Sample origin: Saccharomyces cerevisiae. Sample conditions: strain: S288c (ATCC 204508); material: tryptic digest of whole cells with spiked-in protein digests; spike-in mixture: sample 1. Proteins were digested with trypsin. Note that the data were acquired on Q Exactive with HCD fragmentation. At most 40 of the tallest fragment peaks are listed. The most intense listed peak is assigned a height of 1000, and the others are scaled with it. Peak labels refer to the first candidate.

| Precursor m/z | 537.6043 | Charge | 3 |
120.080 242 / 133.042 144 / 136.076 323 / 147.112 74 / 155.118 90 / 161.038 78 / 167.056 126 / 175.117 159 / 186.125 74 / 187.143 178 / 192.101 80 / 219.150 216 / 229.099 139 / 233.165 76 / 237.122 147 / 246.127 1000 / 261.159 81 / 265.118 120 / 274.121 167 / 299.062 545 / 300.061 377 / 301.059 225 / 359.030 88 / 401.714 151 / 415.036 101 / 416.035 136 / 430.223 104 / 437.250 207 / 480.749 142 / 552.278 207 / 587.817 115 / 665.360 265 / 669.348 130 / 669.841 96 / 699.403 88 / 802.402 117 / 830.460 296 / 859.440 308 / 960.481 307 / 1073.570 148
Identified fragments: 246.127 [a2], 136.076 [imm Y], 859.440 [y7], 960.481 [y8], 665.360 [y5], 552.278 [y4], 437.250 [y3], 274.121 [b2], 175.117 [y1], 401.714 [y6++], 1073.570 [y9], 237.122 [int(YT-CO)], 133.042 [a1], 480.749 [y8++], 669.348 [y11++], 265.118 [int(YT)], 587.817 [y10++], 430.223 [y7++]
Ranking:
* C(cam)LYTLTGHLDYVR | 99%
Formula: C72H111N19O21S
Precursor error: -0.7 ppm
Matched intensity: 54%
Bonds covered: 10 of 12
Protein's organism: Saccharomyces cerevisiae
Neutral mass: 1609.791 Da
Residues whose order the peaks leave open: C1-L2, Y11-V12